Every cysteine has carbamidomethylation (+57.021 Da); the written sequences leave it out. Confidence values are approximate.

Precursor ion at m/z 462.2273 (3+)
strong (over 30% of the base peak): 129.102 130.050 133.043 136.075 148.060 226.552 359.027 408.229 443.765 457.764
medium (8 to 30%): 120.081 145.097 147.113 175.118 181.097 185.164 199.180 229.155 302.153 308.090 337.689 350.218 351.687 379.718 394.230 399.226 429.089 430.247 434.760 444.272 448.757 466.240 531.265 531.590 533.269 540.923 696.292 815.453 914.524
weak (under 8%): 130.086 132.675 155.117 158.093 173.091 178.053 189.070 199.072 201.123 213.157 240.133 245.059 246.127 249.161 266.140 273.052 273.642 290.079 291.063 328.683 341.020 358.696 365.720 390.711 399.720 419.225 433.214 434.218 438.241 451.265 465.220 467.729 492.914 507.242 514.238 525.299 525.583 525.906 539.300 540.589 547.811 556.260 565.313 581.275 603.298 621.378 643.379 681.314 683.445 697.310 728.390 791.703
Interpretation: VLHTIGHGVYCE
Est. probability: 0.99
Calculated monoisotopic mass: 1383.6605 Da
Mass error: -0.3 ppm
Intensity explained: 42%
From protein: AAA family ATPase (CBS1_00895, A0ABX5QPW9)
Protein positions: 95-106
Organism: Fervidobacterium changbaicum
Measured neutral mass: 1383.660 Da
Specificity: one end was not made by the enzyme
Stretches of unproven order: V1-L2, I5-G6
Peak assignments: 130.050 -> y1-H2O | 133.043 -> immonium C(cam) | 136.075 -> immonium Y | 148.060 -> y1 | 185.164 -> a2 | 213.157 -> b2 | 290.079 -> y2-H2O | 308.090 -> y2 | 350.218 -> b3 | 379.718 -> b7++ | 399.226 -> b8-H2O++ | 408.229 -> b8++ | 448.757 -> b9-H2O++ | 451.265 -> b4 | 457.764 -> b9++ | 539.300 -> b10++ | 621.378 -> b6 | 815.453 -> b8 | 914.524 -> b9

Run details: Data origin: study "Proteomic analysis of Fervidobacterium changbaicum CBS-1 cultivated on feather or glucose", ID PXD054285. Sample origin: Fervidobacterium changbaicum. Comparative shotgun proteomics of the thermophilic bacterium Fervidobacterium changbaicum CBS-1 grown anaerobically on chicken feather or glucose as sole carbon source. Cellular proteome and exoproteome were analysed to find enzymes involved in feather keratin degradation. Conditions of this sample: strain: CBS-1; genome: CP026721. Proteins were digested with trypsin. Measurements were performed with Orbitrap Exploris 480 as the instrument.